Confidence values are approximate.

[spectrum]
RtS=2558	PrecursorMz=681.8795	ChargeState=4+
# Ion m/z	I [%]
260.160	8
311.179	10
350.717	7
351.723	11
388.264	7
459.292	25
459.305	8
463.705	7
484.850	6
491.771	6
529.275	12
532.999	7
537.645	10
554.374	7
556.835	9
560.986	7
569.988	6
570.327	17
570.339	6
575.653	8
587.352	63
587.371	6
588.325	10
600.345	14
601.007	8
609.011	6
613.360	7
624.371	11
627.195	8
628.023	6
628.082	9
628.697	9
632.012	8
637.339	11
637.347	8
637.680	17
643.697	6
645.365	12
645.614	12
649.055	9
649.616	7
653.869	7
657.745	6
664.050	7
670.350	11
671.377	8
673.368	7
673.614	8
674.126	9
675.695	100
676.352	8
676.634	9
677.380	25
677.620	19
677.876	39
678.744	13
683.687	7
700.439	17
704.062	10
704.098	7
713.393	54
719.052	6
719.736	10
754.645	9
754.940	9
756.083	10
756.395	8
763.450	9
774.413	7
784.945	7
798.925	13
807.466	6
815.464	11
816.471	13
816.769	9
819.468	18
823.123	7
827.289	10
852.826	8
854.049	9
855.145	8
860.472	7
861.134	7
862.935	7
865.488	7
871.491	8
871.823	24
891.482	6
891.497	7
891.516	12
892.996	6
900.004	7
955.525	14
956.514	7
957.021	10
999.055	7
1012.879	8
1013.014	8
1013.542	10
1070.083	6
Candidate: [Acetyl]-ASATRVIQKLRNWASGQDLQAKLQ
Match probability: 0.90
Calculated mass: 2723.4831 Da
Share of listed intensity explained: 43%
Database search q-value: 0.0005
Source protein: NADH dehydrogenase [ubiquinone] 1 alpha subcomplex subunit 7 (Ndufa7, Q9Z1P6)
Protein positions: 2-25
Precursor neutral mass: 2723.489 Da
Ions assigned: 260.160 -> y(2), 459.292 -> y(4), 587.352 -> y(5), 700.439 -> y(6), 350.717 -> y(6)²⁺, 815.464 -> y(7), 529.275 -> b(5), 819.468 -> b(14)²⁺, 575.653 -> b(15)³⁺, 891.497 -> b(16)²⁺, 955.525 -> b(17)²⁺, 637.347 -> b(17)³⁺, 675.695 -> b(18)³⁺, 713.393 -> b(19)³⁺, 756.083 -> b(20)³⁺, 570.327 -> y(5)-NH3, 491.771 -> y(9)-H2O²⁺, 798.925 -> y(14)-H2O²⁺, 677.380 -> prec-H2O⁴⁺, 677.620 -> prec-NH3⁴⁺, 637.680 -> b(17)³⁺ M+1, 677.876 -> prec-NH3⁴⁺ M+1

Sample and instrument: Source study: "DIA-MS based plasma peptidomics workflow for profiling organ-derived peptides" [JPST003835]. Sample from Mus musculus. Conditions of this sample: material: liver; extract: endogenous peptide extract. Measurement was carried out with no protease digestion. The measurements were made on timsTOF HT.